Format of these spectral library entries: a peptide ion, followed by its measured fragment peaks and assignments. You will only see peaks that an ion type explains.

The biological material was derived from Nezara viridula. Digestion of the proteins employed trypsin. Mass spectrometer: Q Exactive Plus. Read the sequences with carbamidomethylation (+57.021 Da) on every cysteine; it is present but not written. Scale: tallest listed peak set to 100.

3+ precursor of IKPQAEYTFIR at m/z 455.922
101.071: 9% <imm. Q>
102.055: 20% <imm. E>
120.081: 53% <imm. F>
136.075: 100% <imm. Y>
158.092: 3% <y1-NH3>
175.118: 31% <y1>
218.139: 3% <y3 2+>
242.185: 10% <b2>
261.157: 7% <b5-NH3 2+>
268.661: 8% <y4 2+>
271.175: 9% <y2-NH3>
288.202: 29% <y2>
297.155: 25% <internal-PQA>
426.197: 29% <internal-PQAE>
435.271: 68% <y3>
519.291: 3% <y4-NH3>
521.306: 3% <b5-NH3>
536.319: 81% <y4>
553.784: 9% <y9-H2O 2+>
562.789: 15% <y9 2+>
617.831: 4% <y10-H2O 2+>
626.837: 22% <y10 2+>
650.353: 4% <b6-NH3>
667.369: 15% <b6>
681.374: 3% <y5-H2O>
682.360: 3% <y5-NH3>
810.407: 4% <y6-H2O>
828.421: 13% <y6>
881.444: 12% <y7-H2O>
899.460: 15% <y7>
1010.493: 6% <y8-NH3>
1027.509: 7% <y8>
Est. probability: 0.99

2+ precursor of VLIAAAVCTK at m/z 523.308
74.061: 2% <imm. T>
84.081: 5% <imm. K-NH3>
86.097: 100% <imm. L/I>
129.102: 7% <y1-H2O>
130.086: 3% <y1-NH3>
133.043: 3% <imm. C(cam)>
143.081: 1% <internal-AA>
143.118: 6% <internal-AV-CO>
147.113: 5% <y1>
157.133: 12% <internal-IA-CO>
171.112: 2% <internal-AV>
185.129: 13% <internal-IA>
185.165: 85% <a2>
199.180: 9% <internal-LI-CO>
213.159: 81% <b2>
214.118: 3% <internal-AAA>
227.175: 5% <internal-LI>
242.150: 2% <internal-AAV>
248.160: 5% <y2>
256.166: 4% <internal-IAA>
298.212: 3% <internal-LIA>
313.187: 5% <internal-AAAV>
326.243: 10% <b3>
327.202: 4% <internal-IAAA>
390.181: 2% <y3-H2O>
397.280: 4% <b4>
408.190: 21% <y3>
507.259: 12% <y4>
578.296: 19% <y5>
649.333: 39% <y6>
720.369: 61% <y7>
833.452: 50% <y8>
946.535: 3% <y9>
Est. probability: 0.99